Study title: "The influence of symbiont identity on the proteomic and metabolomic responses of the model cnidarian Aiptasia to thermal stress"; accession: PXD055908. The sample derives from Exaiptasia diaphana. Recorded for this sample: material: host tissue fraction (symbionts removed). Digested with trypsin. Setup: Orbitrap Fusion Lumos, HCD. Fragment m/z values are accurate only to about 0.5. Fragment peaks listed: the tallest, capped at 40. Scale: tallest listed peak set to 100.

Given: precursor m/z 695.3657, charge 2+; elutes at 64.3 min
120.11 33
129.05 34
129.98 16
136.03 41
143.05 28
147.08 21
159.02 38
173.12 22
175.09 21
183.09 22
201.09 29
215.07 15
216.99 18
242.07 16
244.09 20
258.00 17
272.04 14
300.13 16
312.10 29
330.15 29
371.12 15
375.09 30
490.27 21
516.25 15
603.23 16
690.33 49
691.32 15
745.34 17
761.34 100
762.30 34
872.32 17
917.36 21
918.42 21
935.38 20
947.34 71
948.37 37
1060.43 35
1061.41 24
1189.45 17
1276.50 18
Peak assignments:
m/z 761.34: y7+
m/z 947.34: y8+
m/z 690.33: y6+
m/z 948.37: y8+ M+1
m/z 1060.43: y9+
m/z 762.30: y7+ M+1
m/z 375.09: y3+
m/z 330.15: b3+
m/z 201.09: b2+
m/z 312.10: b3-H2O+
m/z 1061.41: y9+ M+1
m/z 183.09: b2-H2O+
m/z 173.12: a2+
m/z 175.09: y1+
m/z 490.27: y4+
m/z 1276.50: y11+
m/z 1189.45: y10+
m/z 603.23: y5+
m/z 691.32: y6+ M+1
ID: ISELE[Carbamidomethyl]ASIDSLR [probable]
PTMs: carbamidomethylation on E5 | Formula: C58H100N16O23 | Theoretical neutral mass: 1388.7147 Da | Explained intensity: 58% | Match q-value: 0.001 | From protein: Uncharacterized protein (A0A913WWE5) | Taxon: Exaiptasia diaphana | Precursor neutral mass: 1388.717 Da